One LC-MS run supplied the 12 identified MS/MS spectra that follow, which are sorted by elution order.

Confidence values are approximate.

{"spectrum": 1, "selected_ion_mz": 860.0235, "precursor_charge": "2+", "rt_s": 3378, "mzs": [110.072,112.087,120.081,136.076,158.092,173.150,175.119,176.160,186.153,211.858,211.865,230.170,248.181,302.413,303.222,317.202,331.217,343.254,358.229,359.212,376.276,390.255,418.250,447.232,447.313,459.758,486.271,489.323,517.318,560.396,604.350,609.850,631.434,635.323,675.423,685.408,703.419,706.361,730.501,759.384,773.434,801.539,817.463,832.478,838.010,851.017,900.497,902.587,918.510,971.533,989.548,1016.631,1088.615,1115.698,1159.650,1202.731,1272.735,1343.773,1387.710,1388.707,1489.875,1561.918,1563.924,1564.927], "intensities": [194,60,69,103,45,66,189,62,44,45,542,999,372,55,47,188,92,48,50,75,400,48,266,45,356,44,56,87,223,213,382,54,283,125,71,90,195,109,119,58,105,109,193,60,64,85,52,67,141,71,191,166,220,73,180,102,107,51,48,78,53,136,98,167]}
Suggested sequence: (tmt)-STVSVNTAVALAK(tmt) - almost certain
Formula: C70[13C]8H137N17[15N]2O23 | From protein: Iron-sulfur cluster carrier protein (Synpcc7942_1105, Q31P84)
Ion assignments:
230.17  cleaved tag
317.20  b1
376.28  y1
390.26  a2
418.25  b2
447.31  y2
489.32  a3
517.32  b3
560.40  y3
604.35  b4
631.43  y4
675.42  a5
685.41  b5-H2O
703.42  b5
730.50  y5
801.54  y6
817.46  b6
851.02  p-H2O++
900.50  b7-H2O
902.59  y7
918.51  b7
971.53  b8-H2O
989.55  b8
1016.63  y8
1088.62  b9
1115.70  y9
1159.65  b10
1202.73  y10
1272.74  b11
1343.77  b12

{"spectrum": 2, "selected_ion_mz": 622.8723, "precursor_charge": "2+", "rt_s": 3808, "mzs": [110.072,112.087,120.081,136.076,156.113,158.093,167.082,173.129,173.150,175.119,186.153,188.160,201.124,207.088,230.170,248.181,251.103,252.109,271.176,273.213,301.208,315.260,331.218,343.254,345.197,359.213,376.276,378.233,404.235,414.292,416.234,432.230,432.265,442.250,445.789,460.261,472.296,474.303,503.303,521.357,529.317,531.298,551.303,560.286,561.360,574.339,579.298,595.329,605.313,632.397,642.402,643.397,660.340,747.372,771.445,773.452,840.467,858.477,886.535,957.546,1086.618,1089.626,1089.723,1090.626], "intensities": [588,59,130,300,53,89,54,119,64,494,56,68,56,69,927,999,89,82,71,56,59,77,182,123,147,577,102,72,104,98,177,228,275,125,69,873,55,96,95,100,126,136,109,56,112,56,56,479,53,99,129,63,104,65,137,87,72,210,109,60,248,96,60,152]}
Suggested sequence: (tmt)-ELGLESVLR - almost certain
Formula: C52[13C]4H98N13[15N]O17 | From protein: DUF3038 domain-containing protein (Synpcc7942_2455, Q31KD4)
Ion assignments:
112.09  imm(R-NH3)
158.09  y1-NH3
175.12  y1
230.17  cleaved tag
271.18  y2-NH3
331.22  a1
359.21  b1
472.30  b2
474.30  y4
529.32  b3
642.40  b4
771.45  b5
773.45  y7
840.47  b6-H2O
858.48  b6
886.54  y8
957.55  b7

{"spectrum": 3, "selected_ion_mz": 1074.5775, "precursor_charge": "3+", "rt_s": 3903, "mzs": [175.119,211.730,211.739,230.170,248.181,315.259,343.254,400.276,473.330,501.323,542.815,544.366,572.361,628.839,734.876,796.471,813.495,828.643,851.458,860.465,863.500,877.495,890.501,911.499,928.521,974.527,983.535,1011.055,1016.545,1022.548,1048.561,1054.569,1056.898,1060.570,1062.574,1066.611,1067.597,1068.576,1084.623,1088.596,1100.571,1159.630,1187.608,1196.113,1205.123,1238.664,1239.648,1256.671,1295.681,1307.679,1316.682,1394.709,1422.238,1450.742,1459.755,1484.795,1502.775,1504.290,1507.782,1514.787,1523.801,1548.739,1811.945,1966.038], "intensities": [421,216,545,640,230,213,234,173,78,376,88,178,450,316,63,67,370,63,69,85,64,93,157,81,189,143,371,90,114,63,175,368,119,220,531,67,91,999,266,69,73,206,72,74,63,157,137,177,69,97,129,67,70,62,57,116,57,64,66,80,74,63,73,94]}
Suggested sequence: (tmt)-LGTAPFSNAAPVELRPDGDRDQVQAVIR - almost certain
Formula: C137[13C]4H230N41[15N]O44
Ion assignments:
175.12  y1
230.17  cleaved tag
315.26  a1
343.25  b1
400.28  b2
473.33  a3
501.32  b3
542.82  y9++
544.37  a4
572.36  b4
628.84  y11++
734.88  y13++
796.47  y7-NH3
813.50  y7
860.47  y15-H2O++
877.50  b15++
911.50  y8-NH3
928.52  y8
974.53  b17-H2O++
983.54  b17++
1066.61  y9-H2O
1067.60  y9-NH3
1068.58  p-H2O+++
1084.62  y9
1088.60  b9
1159.63  b10
1196.11  b21-H2O++
1205.12  b21++
1238.66  b11-H2O
1239.65  b11-NH3
1316.68  y24-H2O++
1450.74  y13-H2O
1484.80  b13

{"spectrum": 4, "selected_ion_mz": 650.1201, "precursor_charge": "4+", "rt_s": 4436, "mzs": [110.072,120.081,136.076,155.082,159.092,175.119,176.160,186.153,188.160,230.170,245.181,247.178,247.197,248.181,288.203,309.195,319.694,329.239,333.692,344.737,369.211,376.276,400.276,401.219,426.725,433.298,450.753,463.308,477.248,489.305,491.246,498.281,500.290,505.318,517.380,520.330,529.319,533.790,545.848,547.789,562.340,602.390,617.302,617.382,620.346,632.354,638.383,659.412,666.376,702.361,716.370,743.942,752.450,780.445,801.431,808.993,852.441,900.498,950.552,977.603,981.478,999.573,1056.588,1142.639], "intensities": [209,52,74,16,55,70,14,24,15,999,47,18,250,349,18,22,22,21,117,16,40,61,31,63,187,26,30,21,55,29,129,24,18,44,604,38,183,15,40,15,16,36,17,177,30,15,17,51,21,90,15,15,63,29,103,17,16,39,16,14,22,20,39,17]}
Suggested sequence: (tmt)-VAEHADEIWNLLK(tmt)DEK(tmt) - almost certain
Formula: C109[13C]12H192N25[15N]3O34 | From protein: Ferredoxin--NADP reductase (Synpcc7942_0978, Q31PL1)
Ion assignments:
110.07  imm(H)
159.09  imm(W)
230.17  cleaved tag
329.24  b1
333.69  b4++
369.21  b5++
376.28  y1
400.28  b2
426.73  b6++
489.31  y4++
491.25  b7++
505.32  y2
529.32  b3
545.85  y5++
547.79  b8++
602.39  y6++
620.35  y3
638.38  a4
659.41  y7++
666.38  b4
743.94  y8-NH3++
752.45  y8++
808.99  y9++
852.44  b6
977.60  y4
981.48  b7

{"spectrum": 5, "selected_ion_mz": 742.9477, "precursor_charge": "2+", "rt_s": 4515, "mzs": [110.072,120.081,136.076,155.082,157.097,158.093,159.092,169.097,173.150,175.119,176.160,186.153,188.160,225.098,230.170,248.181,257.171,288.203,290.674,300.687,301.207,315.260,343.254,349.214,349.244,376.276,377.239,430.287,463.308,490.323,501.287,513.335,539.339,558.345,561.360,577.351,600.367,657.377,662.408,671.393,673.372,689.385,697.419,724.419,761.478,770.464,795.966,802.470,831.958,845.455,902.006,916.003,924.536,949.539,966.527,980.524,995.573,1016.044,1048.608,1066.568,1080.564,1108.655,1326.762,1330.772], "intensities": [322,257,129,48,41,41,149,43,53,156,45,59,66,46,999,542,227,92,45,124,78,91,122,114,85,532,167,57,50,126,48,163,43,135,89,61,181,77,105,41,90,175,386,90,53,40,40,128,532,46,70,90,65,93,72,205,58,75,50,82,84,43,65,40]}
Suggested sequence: (tmt)-FLATVFNSK(tmt) - almost certain
Formula: C65[13C]8H115N13[15N]2O17 | From protein: Transcriptional regulator, XRE family with cupin sensor domain (Synpcc7942_2038, Q31LK1)
Ion assignments:
120.08  imm(F)
230.17  cleaved tag
349.24  a1
376.28  y1
377.24  b1
463.31  y2
490.32  b2
561.36  b3
577.35  y3
662.41  b4
724.42  y4
761.48  b5
924.54  y6
995.57  y7
1108.66  y8
Further peaks fit a co-eluting peptide: (tmt)-LSQMLFVTLREDPAEAEIPSHK(tmt) [z=4] - b2 430.29, y2 513.34, b3 558.35, y3 600.37, b4 689.39, y4 697.42, b5 802.47, b6 949.54, b7 1048.61

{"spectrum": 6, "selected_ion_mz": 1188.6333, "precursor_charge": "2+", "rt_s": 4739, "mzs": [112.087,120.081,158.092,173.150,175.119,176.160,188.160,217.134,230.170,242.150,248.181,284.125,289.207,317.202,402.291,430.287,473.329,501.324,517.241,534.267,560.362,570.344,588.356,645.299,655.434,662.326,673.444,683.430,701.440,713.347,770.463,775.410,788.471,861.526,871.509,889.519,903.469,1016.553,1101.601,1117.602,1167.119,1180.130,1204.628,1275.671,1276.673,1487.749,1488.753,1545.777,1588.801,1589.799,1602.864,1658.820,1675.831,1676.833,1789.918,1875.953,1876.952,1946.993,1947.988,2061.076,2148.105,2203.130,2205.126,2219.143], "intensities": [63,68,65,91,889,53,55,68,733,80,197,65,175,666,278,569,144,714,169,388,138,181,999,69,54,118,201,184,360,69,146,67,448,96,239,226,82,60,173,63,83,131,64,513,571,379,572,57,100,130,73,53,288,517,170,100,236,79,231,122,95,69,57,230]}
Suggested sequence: (tmt)-SLASISTPDASTLQIQPFDR - almost certain
Formula: C101[13C]4H171N26[15N]O35 | From protein: Ribosome-recycling factor (frr, Q31QY0)
Ion assignments:
112.09  imm(R-NH3)
120.08  imm(F)
158.09  y1-NH3
175.12  y1
230.17  cleaved tag
242.15  internal LQ
284.13  internal PDA
289.21  a1
317.20  b1
402.29  a2
430.29  b2
473.33  a3
501.32  b3
517.24  y4-NH3
534.27  y4
560.36  a4
570.34  b4-H2O
588.36  b4
645.30  y5-NH3
662.33  y5
673.44  a5
683.43  b5-H2O
701.44  b5
770.46  b6-H2O
775.41  y6
788.47  b6
861.53  a7
871.51  b7-H2O
889.52  b7
903.47  y7
1016.55  y8
1101.60  b9
1117.60  y9
1180.13  p-NH3++
1204.63  y10
1275.67  y11
1276.67  y11 M+1
1487.75  y13
1488.75  y13 M+1
1588.80  y14
1589.80  y14 M+1
1675.83  y15
1676.83  y15 M+1
1875.95  y17
1946.99  y18

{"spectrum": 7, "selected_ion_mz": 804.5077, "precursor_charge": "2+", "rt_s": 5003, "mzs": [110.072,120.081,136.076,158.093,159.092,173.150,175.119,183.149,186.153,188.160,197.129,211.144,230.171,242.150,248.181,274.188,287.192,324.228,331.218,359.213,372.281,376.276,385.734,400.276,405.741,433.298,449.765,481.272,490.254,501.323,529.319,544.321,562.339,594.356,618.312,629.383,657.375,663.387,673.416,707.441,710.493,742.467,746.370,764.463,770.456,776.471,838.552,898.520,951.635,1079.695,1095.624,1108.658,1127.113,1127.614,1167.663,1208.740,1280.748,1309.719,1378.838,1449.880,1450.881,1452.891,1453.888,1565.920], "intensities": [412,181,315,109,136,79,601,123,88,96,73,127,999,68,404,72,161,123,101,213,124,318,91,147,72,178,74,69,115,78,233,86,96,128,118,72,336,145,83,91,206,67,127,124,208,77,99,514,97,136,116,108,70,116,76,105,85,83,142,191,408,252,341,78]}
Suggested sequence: (tmt)-GLEQLQPLLLVR - almost certain
Formula: C71[13C]4H131N18[15N]O19
Ion assignments:
158.09  y1-NH3
175.12  y1
230.17  cleaved tag
274.19  y2
287.19  b1
324.23  internal PLL
372.28  a2
400.28  b2
501.32  a3
529.32  b3
629.38  a4
657.38  b4
710.49  y6
742.47  a5
770.46  b5
838.55  y7
898.52  b6
951.64  y8
1079.70  y9
1108.66  b8
1208.74  y10

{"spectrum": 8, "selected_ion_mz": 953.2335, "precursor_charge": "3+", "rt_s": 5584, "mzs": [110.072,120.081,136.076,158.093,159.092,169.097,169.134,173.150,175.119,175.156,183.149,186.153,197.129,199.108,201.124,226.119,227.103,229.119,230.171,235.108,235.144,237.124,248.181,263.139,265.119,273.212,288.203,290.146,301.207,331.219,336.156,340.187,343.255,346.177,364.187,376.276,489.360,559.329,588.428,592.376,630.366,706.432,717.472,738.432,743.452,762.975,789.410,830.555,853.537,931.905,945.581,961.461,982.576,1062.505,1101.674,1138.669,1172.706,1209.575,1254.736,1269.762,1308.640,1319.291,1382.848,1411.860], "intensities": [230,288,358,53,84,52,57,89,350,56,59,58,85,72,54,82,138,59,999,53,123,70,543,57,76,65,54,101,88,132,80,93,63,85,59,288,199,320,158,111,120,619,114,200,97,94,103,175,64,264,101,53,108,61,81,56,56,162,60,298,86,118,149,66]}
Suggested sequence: (tmt)-TIDALM(ox)K(tmt)LDLPAGVDIEVK(tmt)L - almost certain
Formula: C121[13C]12H228N25[15N]3O37S | From protein: Small ribosomal subunit protein uS10 (rpsJ, Q31PV6)
Ion assignments:
226.12  internal PAG
230.17  cleaved tag
331.22  b1
489.36  y2
559.33  b3
588.43  y3
630.37  b4
717.47  y4
738.43  b9++
743.45  b5
830.56  y5
931.91  p-CH4SO+++
945.58  y6
1101.67  y8
1172.71  y9
1269.76  y10
1382.85  y11
1411.86  b9-CH4SO

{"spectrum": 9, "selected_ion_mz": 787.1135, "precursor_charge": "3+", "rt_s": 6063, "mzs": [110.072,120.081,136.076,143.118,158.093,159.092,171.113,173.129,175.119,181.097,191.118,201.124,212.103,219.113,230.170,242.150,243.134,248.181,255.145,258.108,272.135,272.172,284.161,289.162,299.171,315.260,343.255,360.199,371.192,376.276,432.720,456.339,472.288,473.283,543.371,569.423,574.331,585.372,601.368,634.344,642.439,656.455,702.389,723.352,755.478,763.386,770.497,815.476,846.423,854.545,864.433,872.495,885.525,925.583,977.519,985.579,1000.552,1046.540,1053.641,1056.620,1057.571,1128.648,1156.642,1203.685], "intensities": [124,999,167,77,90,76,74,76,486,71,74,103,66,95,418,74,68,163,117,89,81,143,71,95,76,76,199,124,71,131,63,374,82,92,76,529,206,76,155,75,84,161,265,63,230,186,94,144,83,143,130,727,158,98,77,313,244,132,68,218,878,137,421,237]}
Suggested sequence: (tmt)-LLISNDDGVFALGIQTLANR - almost certain
Formula: C102[13C]4H176N27[15N]O32 | From protein: 5'-nucleotidase SurE (surE, Q31LH6)
Ion assignments:
120.08  imm(F)
143.12  internal LG-CO
158.09  y1-NH3
171.11  internal LG
173.13  internal IS-CO
175.12  y1
191.12  internal FA-CO
201.12  internal IS
219.11  internal FA
230.17  cleaved tag
242.15  internal IQ
272.14  y2-NH3
289.16  y2
299.17  internal GIQ
315.26  a1
343.26  b1
360.20  y3
456.34  b2
473.28  y4
569.42  b3
574.33  y5
656.46  b4
702.39  y6
770.50  b5
815.48  y7
872.50  y8
885.53  b6
985.58  y9
1000.55  b7
1056.62  y10
1057.57  b8
1128.65  a9
1156.64  b9
1203.69  y11

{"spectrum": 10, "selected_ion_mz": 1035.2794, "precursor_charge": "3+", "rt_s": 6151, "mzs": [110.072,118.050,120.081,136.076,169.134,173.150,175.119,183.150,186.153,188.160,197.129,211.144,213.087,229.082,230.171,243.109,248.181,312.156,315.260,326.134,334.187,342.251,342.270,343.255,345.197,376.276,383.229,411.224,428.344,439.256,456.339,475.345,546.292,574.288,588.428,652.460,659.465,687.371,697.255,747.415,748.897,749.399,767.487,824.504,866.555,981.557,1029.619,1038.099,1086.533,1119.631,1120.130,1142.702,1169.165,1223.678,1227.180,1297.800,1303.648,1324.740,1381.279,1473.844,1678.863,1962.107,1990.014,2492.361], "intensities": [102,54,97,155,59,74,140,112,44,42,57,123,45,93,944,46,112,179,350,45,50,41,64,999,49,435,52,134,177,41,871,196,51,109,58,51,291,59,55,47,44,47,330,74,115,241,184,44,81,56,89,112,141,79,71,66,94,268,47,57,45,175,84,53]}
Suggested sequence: (tmt)-LLPVDVYIPGC(cam)PPRPEAIIDAIVK(tmt) - almost certain
Formula: C139[13C]8H241N31[15N]2O37S | From protein: NAD(P)H-quinone oxidoreductase subunit K (ndhK, Q31P08)
Ion assignments:
136.08  imm(Y)
169.13  internal PV-CO
183.15  internal LP-CO
197.13  internal PV
211.14  internal LP
230.17  cleaved tag
312.16  internal PVD
315.26  a1
343.26  b1
376.28  y1
411.22  internal PVDV
428.34  a2
456.34  b2
475.35  y2
574.29  internal PVDVY
588.43  y3
652.46  b4
659.47  y4
687.37  internal PVDVYI
767.49  b5
824.50  y13++
866.56  b6
981.56  y16++
1029.62  b7
1038.10  y17++
1119.63  y18++
1120.13  y18++ M+1
1142.70  b8
1169.17  y19++
1297.80  y10
1324.74  y22++
1381.28  y23++
1962.11  y16

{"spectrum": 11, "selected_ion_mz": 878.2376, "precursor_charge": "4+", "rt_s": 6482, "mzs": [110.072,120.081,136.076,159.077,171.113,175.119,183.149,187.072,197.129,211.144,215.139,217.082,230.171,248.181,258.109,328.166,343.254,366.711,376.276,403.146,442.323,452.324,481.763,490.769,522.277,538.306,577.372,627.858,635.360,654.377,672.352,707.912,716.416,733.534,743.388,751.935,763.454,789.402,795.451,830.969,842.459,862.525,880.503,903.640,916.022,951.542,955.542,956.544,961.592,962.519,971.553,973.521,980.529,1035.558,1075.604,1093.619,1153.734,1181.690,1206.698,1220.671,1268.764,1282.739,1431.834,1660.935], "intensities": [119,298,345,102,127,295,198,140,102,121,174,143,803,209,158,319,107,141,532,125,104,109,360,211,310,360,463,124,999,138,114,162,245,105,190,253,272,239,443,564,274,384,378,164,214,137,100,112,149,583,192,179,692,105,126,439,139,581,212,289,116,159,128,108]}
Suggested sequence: (tmt)-YELPFTLLTDADAAVASAYDSYGLK(tmt)K(tmt) - almost certain
Formula: C154[13C]12H256N31[15N]3O48 | From protein: thioredoxin-dependent peroxiredoxin (Synpcc7942_1806, Q31M83)
Ion assignments:
120.08  imm(F)
136.08  imm(Y)
159.08  internal AS
171.11  internal AV
183.15  internal LP-CO
187.07  internal DA
197.13  internal TL-H2O
211.14  internal LP
215.14  internal TL
217.08  internal TD
230.17  cleaved tag
258.11  internal ADA
376.28  y1
403.15  internal TDAD
452.32  y4++
522.28  b2
577.37  y6++
635.36  b3
716.42  y8++
733.53  y2
751.94  y9++
795.45  y10++
830.97  y11++
880.50  y12++
903.64  y4
916.02  y13++
951.54  y14++
962.52  b6-H2O
980.53  b6
1035.56  y16-H2O++
1075.60  b7-H2O
1093.62  b7
1153.73  y6
1206.70  b8
1268.76  y7
1431.83  y8
1660.94  y11
Further peaks fit a co-eluting peptide: (tmt)-AQQDAVLLNAALALEVGEQVDRLDQGISLAR [z=4] - y1 175.12, b4 672.35, b5 743.39, b6 842.46, b7 955.54

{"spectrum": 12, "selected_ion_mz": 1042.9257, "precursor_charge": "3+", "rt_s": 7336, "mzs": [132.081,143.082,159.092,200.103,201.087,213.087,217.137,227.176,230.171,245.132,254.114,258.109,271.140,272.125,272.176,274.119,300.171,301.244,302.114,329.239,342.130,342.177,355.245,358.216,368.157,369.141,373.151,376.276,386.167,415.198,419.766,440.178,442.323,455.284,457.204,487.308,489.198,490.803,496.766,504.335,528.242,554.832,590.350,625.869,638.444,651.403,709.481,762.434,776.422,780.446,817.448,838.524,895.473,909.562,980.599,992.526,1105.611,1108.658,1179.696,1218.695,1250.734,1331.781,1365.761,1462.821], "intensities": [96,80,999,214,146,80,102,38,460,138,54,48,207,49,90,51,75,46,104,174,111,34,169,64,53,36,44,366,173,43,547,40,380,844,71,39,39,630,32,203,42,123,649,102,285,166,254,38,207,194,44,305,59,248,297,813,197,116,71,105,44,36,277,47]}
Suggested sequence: (tmt)-VLPVAEAAQAADWIMILLPDEFQK(tmt) - highly likely
Formula: C140[13C]8H234N30[15N]2O39S
Ion assignments:
143.08  internal AA
159.09  imm(W)
200.10  internal AQ
201.09  internal AE
213.09  internal PD
217.14  internal IM-CO
227.18  internal IL
230.17  cleaved tag
245.13  internal IM
254.11  internal AEA-H2O
258.11  internal AAD
271.14  internal AAQ
272.13  internal AEA
272.18  internal WI-CO
274.12  internal DW-CO
300.17  internal WI
301.24  a1
302.11  internal DW
329.24  b1
342.13  internal PDE
342.18  internal AAQA
358.22  internal IMI
373.15  internal ADW
376.28  y1
386.17  internal QAAD
415.20  internal DWI
442.32  b2
487.31  y2-NH3
489.20  internal PDEF
496.77  y6++
504.34  y2
638.44  b4
651.40  y3
709.48  b5
762.43  y4-H2O
780.45  y4
838.52  b6
895.47  y5
909.56  b7
980.60  b8
992.53  y6
1105.61  y7
1108.66  b9
1179.70  b10
1218.70  y8
1250.73  b11
1331.78  y9
1365.76  b12
1462.82  y10

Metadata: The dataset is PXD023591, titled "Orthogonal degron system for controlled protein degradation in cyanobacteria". The sample originates from Synechococcus elongatus PCC 7942 = FACHB-805. Sample details: strain: PCC 7942; method: TMT labelling, nanoLC-MS/MS Q Exactive HF-X, HCD DDA; mixed conditions: uninduced, 2 h induced, 4 h induced degron system (3 replicates each). The protein sample was treated with trypsin for digestion.